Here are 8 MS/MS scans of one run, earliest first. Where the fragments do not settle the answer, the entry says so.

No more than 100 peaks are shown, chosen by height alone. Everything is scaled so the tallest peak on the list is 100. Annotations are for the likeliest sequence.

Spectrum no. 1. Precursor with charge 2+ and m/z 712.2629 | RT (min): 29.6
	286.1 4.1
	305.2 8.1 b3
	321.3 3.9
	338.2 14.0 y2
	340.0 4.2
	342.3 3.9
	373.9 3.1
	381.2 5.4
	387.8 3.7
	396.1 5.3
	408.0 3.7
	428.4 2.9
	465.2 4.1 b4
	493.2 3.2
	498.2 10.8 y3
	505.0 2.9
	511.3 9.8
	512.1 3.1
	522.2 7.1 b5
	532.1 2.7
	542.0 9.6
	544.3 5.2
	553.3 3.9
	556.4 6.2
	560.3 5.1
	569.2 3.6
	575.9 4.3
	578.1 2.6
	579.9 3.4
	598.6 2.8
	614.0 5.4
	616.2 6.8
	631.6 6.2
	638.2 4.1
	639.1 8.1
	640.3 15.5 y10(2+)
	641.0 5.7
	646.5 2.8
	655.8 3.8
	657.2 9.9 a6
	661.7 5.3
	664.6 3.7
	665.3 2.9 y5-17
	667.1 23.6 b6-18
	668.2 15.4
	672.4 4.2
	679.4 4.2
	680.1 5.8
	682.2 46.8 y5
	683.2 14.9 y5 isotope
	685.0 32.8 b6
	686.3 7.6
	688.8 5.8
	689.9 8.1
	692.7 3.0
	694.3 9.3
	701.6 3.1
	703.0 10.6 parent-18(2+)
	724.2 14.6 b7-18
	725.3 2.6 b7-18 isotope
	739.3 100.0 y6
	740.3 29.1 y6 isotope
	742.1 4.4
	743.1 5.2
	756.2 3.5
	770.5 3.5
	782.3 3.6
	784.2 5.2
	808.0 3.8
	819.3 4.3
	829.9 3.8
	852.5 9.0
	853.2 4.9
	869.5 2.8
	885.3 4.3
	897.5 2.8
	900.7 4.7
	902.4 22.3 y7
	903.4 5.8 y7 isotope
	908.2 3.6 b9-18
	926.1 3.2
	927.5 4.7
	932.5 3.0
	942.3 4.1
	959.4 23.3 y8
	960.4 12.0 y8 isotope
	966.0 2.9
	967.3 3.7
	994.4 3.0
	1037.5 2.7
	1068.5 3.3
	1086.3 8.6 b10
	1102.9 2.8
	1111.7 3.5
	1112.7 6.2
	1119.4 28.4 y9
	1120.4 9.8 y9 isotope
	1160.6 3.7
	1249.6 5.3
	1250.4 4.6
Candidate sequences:
- SGC(+57.02)C(+57.02)GYGPSC(+57.02)YR: firm
Molecular formula: C56H82N18O20S3
Theoretical neutral mass: 1422.5115 Da
Mass error: -0.2 ppm
Share of listed intensity explained: 57%
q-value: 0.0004
Species: Mus musculus
Order taken from the database: S1-G2, P8-S9, Y11-R12

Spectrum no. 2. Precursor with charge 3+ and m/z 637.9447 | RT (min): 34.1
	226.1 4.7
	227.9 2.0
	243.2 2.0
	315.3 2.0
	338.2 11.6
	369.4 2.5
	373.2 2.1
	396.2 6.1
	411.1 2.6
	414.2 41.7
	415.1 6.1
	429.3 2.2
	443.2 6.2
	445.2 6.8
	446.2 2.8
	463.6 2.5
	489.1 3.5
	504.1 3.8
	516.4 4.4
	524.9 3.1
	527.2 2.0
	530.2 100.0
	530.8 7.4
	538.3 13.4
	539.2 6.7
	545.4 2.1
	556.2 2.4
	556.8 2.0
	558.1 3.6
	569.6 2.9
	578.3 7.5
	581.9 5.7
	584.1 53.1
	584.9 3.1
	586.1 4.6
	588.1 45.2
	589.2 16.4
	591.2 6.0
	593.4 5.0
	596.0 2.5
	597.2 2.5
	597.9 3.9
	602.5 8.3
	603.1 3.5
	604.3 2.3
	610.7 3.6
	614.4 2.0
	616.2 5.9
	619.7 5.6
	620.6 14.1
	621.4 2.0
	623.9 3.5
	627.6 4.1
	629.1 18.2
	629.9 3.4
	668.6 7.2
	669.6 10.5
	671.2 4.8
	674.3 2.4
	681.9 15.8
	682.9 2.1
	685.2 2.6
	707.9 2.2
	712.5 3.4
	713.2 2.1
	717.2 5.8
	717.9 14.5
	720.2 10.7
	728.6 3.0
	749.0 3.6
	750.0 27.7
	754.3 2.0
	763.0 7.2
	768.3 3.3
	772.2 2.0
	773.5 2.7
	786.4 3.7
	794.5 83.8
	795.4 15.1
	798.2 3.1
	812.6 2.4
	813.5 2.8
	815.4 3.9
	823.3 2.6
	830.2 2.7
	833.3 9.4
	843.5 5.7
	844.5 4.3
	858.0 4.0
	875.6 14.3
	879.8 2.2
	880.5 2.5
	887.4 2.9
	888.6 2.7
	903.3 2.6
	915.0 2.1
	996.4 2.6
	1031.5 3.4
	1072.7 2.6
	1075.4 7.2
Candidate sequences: not identified

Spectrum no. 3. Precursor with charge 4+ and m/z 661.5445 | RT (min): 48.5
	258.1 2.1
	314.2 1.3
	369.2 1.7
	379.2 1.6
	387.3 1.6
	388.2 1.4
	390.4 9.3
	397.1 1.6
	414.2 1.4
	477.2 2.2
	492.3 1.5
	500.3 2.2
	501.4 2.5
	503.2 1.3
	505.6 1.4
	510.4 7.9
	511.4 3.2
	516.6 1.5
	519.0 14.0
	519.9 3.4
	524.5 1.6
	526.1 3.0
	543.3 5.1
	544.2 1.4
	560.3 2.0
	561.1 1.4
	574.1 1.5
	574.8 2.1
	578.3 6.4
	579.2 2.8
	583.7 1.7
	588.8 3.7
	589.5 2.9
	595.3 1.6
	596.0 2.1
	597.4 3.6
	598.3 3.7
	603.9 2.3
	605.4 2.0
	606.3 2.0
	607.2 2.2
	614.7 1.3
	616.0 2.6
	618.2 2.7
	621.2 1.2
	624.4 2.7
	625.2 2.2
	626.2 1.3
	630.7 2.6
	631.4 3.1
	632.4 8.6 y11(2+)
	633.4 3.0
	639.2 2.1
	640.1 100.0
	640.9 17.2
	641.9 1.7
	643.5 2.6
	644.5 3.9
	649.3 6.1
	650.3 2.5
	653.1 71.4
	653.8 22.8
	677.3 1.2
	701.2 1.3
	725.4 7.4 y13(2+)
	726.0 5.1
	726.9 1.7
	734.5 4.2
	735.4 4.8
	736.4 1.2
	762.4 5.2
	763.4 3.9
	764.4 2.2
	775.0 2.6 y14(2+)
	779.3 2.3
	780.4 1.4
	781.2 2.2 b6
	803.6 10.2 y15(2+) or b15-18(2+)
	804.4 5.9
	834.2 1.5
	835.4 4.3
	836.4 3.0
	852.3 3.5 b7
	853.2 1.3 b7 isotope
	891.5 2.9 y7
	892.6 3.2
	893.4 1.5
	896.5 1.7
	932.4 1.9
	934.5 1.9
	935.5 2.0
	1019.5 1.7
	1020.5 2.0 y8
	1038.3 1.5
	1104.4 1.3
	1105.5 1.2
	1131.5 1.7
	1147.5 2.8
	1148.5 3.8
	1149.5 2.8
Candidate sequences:
- EEM(+15.99)DLM(+15.99)AWGVDAGSVEQHINSHR: good
Molecular formula: C109H167N33O40S2
Theoretical neutral mass: 2642.1490 Da
Mass error: -0.0 ppm
Share of listed intensity explained: 8%
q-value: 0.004
Species: Mus musculus
Order taken from the database: E1-M6, W8-G9, D11-A12, G13-V15, Q17-R23

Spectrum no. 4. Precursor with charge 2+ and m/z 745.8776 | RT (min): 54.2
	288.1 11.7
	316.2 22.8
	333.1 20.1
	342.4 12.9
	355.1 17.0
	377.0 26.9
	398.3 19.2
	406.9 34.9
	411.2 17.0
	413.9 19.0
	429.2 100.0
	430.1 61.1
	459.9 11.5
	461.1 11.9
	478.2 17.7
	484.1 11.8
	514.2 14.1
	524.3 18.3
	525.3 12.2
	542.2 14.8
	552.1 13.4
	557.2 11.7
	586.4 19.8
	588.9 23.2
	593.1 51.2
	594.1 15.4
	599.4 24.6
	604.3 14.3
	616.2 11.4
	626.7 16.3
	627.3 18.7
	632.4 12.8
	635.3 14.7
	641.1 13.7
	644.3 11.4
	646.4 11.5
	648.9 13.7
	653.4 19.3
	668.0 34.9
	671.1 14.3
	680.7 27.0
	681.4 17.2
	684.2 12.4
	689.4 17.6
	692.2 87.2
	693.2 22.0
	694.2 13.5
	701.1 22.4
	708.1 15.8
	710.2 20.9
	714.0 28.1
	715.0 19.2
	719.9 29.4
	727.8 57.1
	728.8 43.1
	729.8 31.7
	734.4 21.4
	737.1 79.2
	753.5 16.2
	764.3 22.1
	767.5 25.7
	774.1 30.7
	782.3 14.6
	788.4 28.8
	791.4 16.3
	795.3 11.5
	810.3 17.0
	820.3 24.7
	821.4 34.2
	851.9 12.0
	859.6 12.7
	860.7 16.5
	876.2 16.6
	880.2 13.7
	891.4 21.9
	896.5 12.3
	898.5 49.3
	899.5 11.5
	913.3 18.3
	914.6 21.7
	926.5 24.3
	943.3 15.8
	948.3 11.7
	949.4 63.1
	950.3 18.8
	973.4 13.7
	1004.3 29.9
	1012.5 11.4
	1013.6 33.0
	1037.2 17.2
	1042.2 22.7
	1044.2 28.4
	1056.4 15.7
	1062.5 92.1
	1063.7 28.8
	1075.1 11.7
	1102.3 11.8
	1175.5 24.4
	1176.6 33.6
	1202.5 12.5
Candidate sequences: not identified

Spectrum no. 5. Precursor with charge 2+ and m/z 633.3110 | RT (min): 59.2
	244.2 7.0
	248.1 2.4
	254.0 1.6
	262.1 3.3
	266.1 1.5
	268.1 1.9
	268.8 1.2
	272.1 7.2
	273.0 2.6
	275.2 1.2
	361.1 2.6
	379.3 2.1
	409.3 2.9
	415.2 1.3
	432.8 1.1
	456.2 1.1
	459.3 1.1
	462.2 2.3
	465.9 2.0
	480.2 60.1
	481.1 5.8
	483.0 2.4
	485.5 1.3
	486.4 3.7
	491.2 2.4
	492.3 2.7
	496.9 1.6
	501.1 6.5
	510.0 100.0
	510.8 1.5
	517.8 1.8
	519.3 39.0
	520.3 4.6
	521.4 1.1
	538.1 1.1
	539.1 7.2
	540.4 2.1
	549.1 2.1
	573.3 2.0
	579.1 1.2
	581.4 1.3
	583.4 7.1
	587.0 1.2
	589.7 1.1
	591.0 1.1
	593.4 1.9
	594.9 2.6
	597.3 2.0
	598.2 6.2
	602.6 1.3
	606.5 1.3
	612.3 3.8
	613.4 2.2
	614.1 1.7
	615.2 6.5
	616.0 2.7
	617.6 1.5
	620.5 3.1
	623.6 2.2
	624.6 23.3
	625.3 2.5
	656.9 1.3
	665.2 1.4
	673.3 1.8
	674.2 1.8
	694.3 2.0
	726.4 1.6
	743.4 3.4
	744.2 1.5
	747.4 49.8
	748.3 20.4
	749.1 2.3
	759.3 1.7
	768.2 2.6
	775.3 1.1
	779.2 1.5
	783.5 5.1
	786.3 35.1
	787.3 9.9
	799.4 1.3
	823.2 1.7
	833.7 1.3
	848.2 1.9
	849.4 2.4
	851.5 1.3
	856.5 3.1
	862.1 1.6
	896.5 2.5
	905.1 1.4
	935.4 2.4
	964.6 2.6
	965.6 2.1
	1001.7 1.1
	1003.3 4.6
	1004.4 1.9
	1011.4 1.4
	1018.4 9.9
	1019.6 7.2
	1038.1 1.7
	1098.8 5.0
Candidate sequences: unidentified

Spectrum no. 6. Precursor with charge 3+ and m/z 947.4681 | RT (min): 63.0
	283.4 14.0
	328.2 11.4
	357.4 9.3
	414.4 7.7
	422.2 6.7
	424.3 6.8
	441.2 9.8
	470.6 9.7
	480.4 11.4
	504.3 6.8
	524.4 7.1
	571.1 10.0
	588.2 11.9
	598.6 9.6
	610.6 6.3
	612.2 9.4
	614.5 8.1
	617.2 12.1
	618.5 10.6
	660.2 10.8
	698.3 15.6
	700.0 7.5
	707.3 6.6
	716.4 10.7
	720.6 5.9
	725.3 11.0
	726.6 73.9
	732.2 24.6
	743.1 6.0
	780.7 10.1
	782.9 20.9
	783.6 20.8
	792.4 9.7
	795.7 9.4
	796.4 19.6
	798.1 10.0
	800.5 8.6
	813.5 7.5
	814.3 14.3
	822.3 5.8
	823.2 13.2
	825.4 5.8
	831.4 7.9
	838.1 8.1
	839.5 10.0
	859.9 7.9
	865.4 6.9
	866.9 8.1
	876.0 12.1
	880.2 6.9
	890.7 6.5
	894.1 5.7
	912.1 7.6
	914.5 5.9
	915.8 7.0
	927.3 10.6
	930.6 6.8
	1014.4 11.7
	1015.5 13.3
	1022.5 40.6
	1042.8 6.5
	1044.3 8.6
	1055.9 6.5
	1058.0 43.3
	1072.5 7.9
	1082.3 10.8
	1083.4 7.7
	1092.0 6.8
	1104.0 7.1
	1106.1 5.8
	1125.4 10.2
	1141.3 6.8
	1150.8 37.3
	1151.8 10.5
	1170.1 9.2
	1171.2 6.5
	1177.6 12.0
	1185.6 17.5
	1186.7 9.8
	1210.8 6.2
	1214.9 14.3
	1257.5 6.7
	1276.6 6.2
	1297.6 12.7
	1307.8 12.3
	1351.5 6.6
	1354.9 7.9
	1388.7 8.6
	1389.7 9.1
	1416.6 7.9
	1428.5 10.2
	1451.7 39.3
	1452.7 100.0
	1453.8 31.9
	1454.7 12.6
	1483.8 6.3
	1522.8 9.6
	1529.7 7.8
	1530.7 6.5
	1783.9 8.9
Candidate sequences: unassigned

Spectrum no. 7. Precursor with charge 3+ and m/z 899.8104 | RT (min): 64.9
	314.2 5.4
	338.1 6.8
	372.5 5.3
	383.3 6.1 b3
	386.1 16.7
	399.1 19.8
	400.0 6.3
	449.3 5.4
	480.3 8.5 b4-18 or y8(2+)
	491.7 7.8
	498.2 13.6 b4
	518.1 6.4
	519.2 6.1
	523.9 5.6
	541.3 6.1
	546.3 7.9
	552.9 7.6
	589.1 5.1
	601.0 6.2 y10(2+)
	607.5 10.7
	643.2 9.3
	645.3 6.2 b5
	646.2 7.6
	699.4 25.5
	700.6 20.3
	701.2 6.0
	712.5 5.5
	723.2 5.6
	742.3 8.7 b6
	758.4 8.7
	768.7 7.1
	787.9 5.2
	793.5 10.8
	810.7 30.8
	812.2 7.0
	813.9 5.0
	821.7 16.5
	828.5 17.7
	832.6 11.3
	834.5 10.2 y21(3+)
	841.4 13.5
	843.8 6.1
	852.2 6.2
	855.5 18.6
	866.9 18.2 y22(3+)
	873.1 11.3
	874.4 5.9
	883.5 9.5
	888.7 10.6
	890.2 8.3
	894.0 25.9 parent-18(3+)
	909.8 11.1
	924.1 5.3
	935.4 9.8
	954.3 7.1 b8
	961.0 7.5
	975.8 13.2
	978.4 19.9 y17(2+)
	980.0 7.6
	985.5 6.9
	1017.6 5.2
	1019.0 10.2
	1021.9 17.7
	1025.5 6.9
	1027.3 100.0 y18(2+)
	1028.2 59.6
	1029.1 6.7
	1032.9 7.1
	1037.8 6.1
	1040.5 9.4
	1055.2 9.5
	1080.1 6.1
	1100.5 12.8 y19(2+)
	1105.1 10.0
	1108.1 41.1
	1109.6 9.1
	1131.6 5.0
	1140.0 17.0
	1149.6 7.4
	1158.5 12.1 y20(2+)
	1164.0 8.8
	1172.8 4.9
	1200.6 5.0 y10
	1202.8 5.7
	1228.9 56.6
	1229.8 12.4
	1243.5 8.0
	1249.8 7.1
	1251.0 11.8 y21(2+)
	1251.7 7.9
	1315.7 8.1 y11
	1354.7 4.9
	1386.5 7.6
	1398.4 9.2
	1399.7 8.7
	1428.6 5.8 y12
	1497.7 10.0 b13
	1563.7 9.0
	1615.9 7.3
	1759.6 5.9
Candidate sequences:
- VPWDFPPDTTLLDLQNNKITEIK: firm
Molecular formula: C124H193N29O38
Theoretical neutral mass: 2696.4061 Da
Mass error: +1.2 ppm
Share of listed intensity explained: 25%
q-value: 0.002
Species: Mus musculus
Order taken from the database: P7-D8, T9-L11, L14-K23

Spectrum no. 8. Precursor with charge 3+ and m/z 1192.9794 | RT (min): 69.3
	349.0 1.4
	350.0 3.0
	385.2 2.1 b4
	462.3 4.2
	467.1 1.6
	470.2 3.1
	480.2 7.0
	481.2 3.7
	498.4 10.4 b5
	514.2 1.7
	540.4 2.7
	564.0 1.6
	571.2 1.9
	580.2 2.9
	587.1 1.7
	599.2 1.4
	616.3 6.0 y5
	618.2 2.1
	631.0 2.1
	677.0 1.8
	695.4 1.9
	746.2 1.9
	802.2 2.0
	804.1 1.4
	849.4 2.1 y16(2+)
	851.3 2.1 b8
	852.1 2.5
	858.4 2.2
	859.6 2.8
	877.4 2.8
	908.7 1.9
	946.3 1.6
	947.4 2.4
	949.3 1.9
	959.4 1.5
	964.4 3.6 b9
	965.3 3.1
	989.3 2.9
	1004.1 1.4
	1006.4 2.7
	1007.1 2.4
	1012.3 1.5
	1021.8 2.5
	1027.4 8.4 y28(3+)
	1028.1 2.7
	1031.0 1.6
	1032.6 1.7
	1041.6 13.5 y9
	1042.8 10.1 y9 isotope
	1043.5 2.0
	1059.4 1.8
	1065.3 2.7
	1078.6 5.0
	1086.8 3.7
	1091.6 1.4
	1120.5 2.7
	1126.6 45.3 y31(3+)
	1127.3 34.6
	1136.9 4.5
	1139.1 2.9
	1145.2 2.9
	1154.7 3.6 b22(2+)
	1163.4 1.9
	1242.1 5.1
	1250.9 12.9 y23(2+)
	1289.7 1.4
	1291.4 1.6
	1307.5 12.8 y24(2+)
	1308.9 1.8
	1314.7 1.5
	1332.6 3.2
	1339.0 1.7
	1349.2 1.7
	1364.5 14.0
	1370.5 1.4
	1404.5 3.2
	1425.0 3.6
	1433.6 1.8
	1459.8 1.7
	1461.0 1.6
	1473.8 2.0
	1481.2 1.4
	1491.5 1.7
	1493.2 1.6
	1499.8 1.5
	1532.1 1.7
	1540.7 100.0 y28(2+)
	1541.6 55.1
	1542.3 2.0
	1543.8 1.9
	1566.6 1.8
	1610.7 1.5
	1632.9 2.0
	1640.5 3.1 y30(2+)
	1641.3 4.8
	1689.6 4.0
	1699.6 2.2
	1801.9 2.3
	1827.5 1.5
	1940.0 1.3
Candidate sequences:
- SLPSLPQQLIQPLTTYVSGGVQEVPLSQPESKR: good
Molecular formula: C159H262N42O51
Theoretical neutral mass: 3575.9199 Da
Mass error: -1.0 ppm
Share of listed intensity explained: 44%
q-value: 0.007
Species: Mus musculus
Order taken from the database: S1-L2, P6-Q8, Q11-V17, S18-Q22, E23-V24, P25-Q28, P29-R33

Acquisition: Source organism: Mus musculus. Recorded for this sample: treatment: pulsed SILAC heavy lysine diet. The digestion used trypsin. Fragmentation = CID. Fragment masses are of low resolution, good to about 0.5 m/z.